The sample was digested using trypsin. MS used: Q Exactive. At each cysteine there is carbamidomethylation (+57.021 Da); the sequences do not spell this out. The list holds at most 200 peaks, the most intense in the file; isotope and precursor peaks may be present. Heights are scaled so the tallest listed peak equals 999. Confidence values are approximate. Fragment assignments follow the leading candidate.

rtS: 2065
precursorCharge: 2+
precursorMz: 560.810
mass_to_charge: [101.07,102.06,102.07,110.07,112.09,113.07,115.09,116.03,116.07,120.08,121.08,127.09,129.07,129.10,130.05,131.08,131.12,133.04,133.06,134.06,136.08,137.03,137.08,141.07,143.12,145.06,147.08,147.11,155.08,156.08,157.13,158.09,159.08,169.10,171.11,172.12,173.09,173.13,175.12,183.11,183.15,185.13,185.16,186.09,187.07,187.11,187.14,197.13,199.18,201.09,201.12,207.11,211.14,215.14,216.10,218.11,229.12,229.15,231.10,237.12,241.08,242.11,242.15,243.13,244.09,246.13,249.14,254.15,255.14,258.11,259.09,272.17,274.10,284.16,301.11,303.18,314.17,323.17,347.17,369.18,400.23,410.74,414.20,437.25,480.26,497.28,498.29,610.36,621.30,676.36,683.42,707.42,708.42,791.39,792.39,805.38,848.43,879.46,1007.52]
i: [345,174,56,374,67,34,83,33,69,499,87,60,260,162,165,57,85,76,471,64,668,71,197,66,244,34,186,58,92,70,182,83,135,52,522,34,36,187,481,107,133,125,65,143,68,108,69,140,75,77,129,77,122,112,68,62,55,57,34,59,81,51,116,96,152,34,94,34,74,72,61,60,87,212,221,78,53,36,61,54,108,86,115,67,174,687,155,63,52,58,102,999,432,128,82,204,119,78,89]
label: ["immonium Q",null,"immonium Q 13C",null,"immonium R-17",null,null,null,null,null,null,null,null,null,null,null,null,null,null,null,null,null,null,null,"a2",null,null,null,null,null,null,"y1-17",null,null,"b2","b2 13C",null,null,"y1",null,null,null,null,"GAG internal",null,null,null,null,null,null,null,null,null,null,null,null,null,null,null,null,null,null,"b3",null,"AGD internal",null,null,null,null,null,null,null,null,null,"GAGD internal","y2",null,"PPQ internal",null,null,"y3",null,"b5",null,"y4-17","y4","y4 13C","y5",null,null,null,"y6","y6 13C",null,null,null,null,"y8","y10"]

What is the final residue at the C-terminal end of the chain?
R, arginine.

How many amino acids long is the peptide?
The peptide is 11 residues long.

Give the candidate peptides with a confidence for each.
LGAGDPLPPQR [99%]

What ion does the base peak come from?
Ion y6 is the peak at m/z 707.42: the last 6 residues (PLPPQR), charge 1+.

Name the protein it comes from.
PRC-barrel domain-containing protein (Synpcc7942_2044, Q31LJ5), residues 203 to 213.

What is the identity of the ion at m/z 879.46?
The ion observed at m/z 879.46 is y8. It represents the last 8 residues (GDPLPPQR), charge 1+.

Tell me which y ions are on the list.
y1, y2, y3, y4, y5, y6, y8 and y10.